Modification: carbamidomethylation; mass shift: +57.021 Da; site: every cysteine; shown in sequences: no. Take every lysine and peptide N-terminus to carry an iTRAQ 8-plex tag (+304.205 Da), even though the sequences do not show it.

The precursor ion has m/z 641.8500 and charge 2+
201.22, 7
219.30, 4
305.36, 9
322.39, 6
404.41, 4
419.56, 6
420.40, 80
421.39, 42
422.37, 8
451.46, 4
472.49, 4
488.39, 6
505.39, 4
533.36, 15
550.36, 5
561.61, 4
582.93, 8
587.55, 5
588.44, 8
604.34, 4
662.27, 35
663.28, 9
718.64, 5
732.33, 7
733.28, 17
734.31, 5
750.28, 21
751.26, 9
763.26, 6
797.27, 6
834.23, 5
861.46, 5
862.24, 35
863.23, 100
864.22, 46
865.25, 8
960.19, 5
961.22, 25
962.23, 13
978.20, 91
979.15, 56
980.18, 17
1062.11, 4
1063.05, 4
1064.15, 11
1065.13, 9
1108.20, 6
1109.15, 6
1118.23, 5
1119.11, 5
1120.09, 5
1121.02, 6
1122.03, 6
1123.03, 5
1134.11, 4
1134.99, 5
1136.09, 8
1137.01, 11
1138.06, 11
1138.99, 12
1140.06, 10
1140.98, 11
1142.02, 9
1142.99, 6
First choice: DLEAEVFR - firm
Modifications: only the fixed ones
Chemical formula: C50[13C]7H91N14[15N]O18
Calculated monoisotopic mass: 1281.6872 Da
Mass error: -1.3 ppm
Intensity explained: 47%
Bonds covered: 6 of 7
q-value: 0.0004
Observed mass: 1281.685 Da
Residues the ladder does not order: F7-R8
Fragment ions:
mz,ion
420.40,b1
505.39,a2
533.36,b2
550.36,y4
604.34,y5-NH3
662.27,b3
663.28,b3 iso1
732.33,y6-H2O
733.28,b4
734.31,b4 iso1
750.28,y6
751.26,y6 iso1
862.24,b5
863.23,y7
864.22,y7 iso1
961.22,b6
962.23,b6 iso1

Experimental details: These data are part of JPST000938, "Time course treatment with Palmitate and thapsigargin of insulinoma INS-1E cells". The sample analysed here came from Rattus rattus. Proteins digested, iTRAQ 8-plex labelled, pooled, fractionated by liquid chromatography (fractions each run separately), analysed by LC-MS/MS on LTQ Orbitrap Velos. Conditions of this sample: material: INS-1E insulinoma cells; strain: INS-1E. The proteins underwent trypsin digestion. Setup: LTQ Orbitrap Velos, CID. Low-resolution MS/MS; allow 0.5 m/z on fragment masses.